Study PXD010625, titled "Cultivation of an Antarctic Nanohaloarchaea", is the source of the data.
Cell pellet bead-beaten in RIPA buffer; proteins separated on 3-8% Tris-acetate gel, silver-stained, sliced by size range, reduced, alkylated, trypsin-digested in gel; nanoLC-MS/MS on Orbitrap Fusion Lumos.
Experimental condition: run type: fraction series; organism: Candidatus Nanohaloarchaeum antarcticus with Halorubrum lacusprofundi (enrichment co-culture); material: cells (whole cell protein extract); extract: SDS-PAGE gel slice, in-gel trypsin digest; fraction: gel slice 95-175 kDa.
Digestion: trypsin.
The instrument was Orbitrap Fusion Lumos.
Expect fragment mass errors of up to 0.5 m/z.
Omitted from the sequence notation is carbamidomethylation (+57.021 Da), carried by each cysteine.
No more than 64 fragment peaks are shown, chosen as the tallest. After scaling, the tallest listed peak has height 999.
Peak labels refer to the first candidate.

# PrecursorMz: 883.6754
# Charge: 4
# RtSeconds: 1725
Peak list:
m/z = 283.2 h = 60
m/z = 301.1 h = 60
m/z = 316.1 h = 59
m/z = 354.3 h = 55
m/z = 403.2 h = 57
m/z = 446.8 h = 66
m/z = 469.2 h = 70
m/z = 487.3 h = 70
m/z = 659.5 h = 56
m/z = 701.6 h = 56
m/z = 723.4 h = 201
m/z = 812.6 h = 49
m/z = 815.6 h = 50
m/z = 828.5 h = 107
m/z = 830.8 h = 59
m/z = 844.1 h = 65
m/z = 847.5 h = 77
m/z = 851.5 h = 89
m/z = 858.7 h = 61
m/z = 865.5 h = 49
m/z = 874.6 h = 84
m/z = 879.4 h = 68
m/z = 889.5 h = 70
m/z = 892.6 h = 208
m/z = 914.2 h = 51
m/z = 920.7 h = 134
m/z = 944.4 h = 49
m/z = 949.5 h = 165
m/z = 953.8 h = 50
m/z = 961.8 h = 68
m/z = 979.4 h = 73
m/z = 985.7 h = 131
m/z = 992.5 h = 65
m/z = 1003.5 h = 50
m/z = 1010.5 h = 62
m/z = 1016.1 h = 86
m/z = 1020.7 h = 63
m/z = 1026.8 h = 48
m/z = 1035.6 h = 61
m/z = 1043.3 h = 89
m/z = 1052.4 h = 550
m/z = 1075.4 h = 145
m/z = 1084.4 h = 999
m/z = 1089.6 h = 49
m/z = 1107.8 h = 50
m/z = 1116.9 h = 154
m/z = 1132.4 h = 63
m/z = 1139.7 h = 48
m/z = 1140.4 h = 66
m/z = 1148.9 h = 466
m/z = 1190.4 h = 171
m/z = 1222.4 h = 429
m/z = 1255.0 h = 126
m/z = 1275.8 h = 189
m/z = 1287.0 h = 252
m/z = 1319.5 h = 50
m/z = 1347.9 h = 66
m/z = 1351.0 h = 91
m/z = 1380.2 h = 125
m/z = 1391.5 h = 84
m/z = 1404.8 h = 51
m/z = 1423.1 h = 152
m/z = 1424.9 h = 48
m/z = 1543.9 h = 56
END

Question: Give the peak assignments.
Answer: 283.2 (b4-H2O), 301.1 (b4), 354.3 (b5-H2O), 446.8 (y8++), 469.2 (b6-H2O), 487.3 (b6), 723.4 (y20+++), 892.6 (y8), 949.5 (y26+++), 1003.5 (y9-NH3), 1016.1 (y28+++), 1020.7 (y9), 1035.6 (y19++), 1043.3 (b21++), 1075.4 (y20-H2O++ or y20-NH3++), 1084.4 (y20++), 1139.7 (y21-H2O++), 1148.9 (y21++), 1222.4 (y22++), 1287.0 (y23++), 1351.0 (y24++), 1380.2 (y25++), 1423.1 (y26++), 1543.9 (y14)

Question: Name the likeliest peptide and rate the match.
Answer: AGATADAESGEEFEPVEAARPETPVKPM[Oxidation]TATEVK - 0.99